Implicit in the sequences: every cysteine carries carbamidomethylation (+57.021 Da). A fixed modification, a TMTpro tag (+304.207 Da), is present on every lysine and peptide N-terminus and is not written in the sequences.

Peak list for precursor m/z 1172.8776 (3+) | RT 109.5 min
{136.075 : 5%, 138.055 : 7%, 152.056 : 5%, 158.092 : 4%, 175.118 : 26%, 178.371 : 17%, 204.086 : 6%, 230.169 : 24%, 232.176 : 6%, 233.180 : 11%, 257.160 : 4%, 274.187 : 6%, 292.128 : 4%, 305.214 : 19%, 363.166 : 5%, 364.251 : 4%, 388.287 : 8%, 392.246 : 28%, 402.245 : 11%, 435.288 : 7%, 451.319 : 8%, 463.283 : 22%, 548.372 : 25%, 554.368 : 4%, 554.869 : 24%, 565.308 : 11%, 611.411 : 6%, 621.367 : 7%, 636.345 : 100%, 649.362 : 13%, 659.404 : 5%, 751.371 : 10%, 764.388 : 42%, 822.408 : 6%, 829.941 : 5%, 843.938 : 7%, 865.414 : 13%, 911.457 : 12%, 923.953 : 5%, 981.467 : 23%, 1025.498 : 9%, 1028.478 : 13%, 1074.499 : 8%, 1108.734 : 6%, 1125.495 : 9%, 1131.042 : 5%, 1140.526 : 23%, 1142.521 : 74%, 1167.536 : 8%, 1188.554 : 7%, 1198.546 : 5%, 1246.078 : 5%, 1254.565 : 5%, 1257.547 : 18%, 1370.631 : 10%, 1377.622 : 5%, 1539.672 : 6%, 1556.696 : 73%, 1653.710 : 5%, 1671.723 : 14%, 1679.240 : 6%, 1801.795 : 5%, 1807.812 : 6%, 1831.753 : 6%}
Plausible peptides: {"SAWDFNDNKCNGEIDNYNDAYQVR": "secure, 99%"}
Molecular formula: C139[13C]14H224N38[15N]4O51S; Calculated mass: 3515.6297 Da; Bond coverage: 22 of 23; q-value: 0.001; Neutral mass: 3515.611 Da; Peptide ends: one end was not made by the enzyme; Stretches of unproven order: G12-E13
What each peak is:
y5 636.345
y9 1142.521
y13 1556.696
b4 764.388
b1 392.246
y1 175.118
b7 1140.526
b2 463.283
whole tag 305.214
y10 1257.547
b3 649.362
y8 1028.478
y7 865.414
b5 911.457
y3 402.245
y4 565.308
y6 751.371
y11 1370.631
b6 1025.498
y9-NH3 1125.495
a3 621.367
b9 2+ 843.938
a2 435.288
y13-NH3 1539.672
DNKC internal 822.408
y2 274.187
AYQ internal 363.166
y14-NH3 1653.710
b8 1254.565
b10 2+ 923.953
Y immonium 136.075
y1-NH3 158.092
a1 364.251
y2-NH3 257.160
YQ internal 292.128

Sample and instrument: The biological material was derived from Mus musculus. Sample conditions: material: pancreas tissue; extract: phosphopeptide enrichment (Fe-NTA). Proteolysis was carried out with trypsin. Recorded with HCD fragmentation (instrument: Orbitrap Fusion Lumos).